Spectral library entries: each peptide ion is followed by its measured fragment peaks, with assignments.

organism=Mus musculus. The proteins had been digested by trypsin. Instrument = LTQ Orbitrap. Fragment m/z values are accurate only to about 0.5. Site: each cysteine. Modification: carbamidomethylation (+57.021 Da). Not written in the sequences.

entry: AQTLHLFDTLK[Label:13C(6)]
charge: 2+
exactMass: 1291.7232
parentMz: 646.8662
mz: [367.3, 391.3, 403.3, 440.4, 482.3, 504.3, 505.3, 538.5, 547.4, 551.3, 602.6, 603.4, 604.4, 611.4, 615.1, 616.1, 617.2, 620.7, 624.3, 625.1, 628.7, 629.5, 630.4, 637.3, 638.0, 664.4, 710.5, 727.5, 741.9, 742.6, 811.5, 879.5, 880.6, 926.4, 927.5, 992.8, 993.7, 1093.5, 1094.7, 1140.5]
RelativeIntensity: [18, 6, 10, 9, 6, 5, 5, 7, 19, 5, 14, 66, 62, 5, 6, 14, 4, 5, 50, 30, 17, 52, 30, 17, 100, 7, 5, 5, 4, 17, 4, 37, 5, 27, 9, 12, 4, 22, 6, 5]
label: ["y3", null, null, "y7^2", "y4", null, null, "y9-H2O^2", "y9^2", "b5", "y10-H2O^2", null, null, null, null, null, null, null, null, null, null, "y5", null, null, "p-H2O^2", "b6", null, null, null, "y6", "b7", "y7", "y7+i", "b8", "b8+i", "y8", "y8+i", "y9", null, "b10"]
Match confidence: very high

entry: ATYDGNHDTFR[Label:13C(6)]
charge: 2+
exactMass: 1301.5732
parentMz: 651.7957
mz: [328.2, 341.3, 418.2, 426.9, 429.3, 430.3, 451.3, 475.5, 484.3, 526.3, 544.3, 545.2, 557.0, 566.0, 604.1, 607.5, 612.5, 616.4, 621.3, 625.7, 630.2, 634.0, 634.8, 642.9, 643.9, 681.4, 682.3, 709.1, 760.2, 795.3, 835.2, 852.3, 853.4, 856.1, 874.3, 875.2, 967.2, 968.5, 1130.3, 1131.3]
RelativeIntensity: [2, 2, 5, 12, 12, 3, 4, 2, 10, 2, 9, 3, 12, 46, 2, 2, 6, 12, 13, 2, 2, 25, 10, 100, 11, 9, 3, 2, 2, 5, 3, 21, 10, 2, 7, 3, 7, 4, 7, 3]
label: ["y2", "y5^2", null, "y7^2", "y3", "y3+i", "b4", null, "y8^2", "y4-H2O", "y4", "y4+i", null, "y9^2", "b6-H2O", null, null, "y10^2", null, null, null, null, null, "p-H2O^2", null, "y5", "y5+i", null, null, "y6", "y7-NH3", "y7", "y7+i", "b8-H2O", "b8", "b8+i", "y8", null, "y9", "y9+i"]
Match confidence: very high

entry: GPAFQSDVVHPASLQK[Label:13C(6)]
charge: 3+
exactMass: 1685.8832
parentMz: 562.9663
mz: [345.3, 484.4, 485.7, 492.8, 493.4, 501.3, 519.6, 520.3, 527.8, 532.6, 538.3, 541.9, 544.0, 544.6, 545.4, 550.4, 551.3, 552.4, 553.8, 554.8, 594.0, 605.0, 648.9, 649.5, 650.6, 657.8, 658.6, 683.5, 686.5, 703.6, 712.2, 721.1, 730.1, 731.4, 732.0, 767.1, 777.8, 778.7, 786.8, 787.5]
RelativeIntensity: [13, 10, 9, 18, 8, 9, 13, 7, 10, 8, 8, 21, 12, 11, 11, 16, 80, 10, 25, 45, 63, 26, 20, 84, 9, 42, 15, 8, 20, 7, 7, 25, 100, 89, 29, 79, 16, 20, 22, 19]
label: [null, null, null, "y9^2", null, "b5", null, null, null, null, null, null, null, null, null, "y10^2", null, null, null, null, "y11^2", null, null, "y6", "y6+i", "y12^2", null, null, null, null, null, null, null, "y13^2", null, "y14^2", null, null, null, null]
Match confidence: very high

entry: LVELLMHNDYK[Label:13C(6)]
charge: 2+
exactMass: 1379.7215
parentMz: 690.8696
mz: [316.2, 399.0, 412.3, 452.2, 511.9, 513.1, 548.6, 569.2, 576.0, 626.1, 633.7, 634.4, 637.3, 643.4, 647.4, 648.3, 661.1, 664.3, 669.5, 670.4, 672.5, 673.2, 674.2, 681.6, 682.4, 756.3, 813.2, 869.3, 870.3, 912.0, 928.4, 929.4, 982.5, 983.5, 1065.3, 1066.4, 1067.5, 1114.5, 1167.2, 1168.5]
RelativeIntensity: [22, 21, 11, 28, 18, 12, 15, 28, 18, 14, 19, 12, 10, 12, 43, 47, 24, 12, 80, 13, 13, 73, 49, 58, 100, 27, 19, 28, 13, 10, 15, 16, 36, 21, 47, 40, 13, 12, 21, 13]
label: ["y2", null, null, null, null, null, null, null, null, null, null, "y10^2", null, null, null, null, null, "y5-H2O", null, null, null, null, null, "p-H2O^2", null, null, "y6", null, null, null, null, null, null, null, null, null, null, null, null, null]
Match confidence: very high

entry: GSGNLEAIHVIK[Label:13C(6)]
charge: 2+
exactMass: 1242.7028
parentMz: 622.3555
mz: [266.3, 365.4, 381.4, 394.3, 412.4, 429.1, 502.4, 508.0, 508.6, 523.3, 540.3, 541.3, 550.3, 578.7, 579.4, 586.1, 589.9, 594.2, 596.1, 600.3, 604.3, 605.2, 610.4, 612.7, 613.7, 615.5, 686.5, 707.3, 724.5, 725.5, 742.4, 797.3, 815.5, 861.5, 879.5, 928.7, 978.6, 1015.6, 1016.7, 1091.6]
RelativeIntensity: [5, 8, 4, 10, 9, 8, 34, 14, 100, 8, 6, 7, 21, 9, 18, 9, 5, 7, 5, 10, 24, 27, 6, 17, 83, 7, 31, 4, 9, 9, 7, 4, 51, 4, 13, 12, 18, 18, 8, 31]
label: ["y2", "y3", null, null, "b5-NH3", null, "y4", null, null, null, "b6-H2O", "b6-NH3", "y10^2", null, null, null, null, "y11^2", null, null, null, null, null, null, "p-H2O^2", "y5", "y6", null, "b8-H2O", "b8-NH3", "b8", null, "y7", "b9-H2O", "b9", "y8", "b10", null, null, "b11"]
Match confidence: very high